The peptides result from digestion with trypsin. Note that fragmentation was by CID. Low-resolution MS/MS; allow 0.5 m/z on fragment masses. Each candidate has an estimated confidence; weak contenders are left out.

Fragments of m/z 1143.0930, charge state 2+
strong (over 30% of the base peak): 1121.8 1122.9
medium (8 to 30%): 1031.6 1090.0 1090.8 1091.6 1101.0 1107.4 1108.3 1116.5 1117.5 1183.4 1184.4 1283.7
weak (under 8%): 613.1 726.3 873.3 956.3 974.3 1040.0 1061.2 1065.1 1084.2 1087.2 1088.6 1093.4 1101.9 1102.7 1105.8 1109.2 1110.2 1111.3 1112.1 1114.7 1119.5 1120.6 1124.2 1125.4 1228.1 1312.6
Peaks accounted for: y10 at 1183.4 | b8 at 974.3 | b8-H2O at 956.3 | y10 M+1 at 1184.4
Top hit: [Carbamidomethyl]-DIVEVLFTQPNVELNQQNK 35%; else something unlisted 65%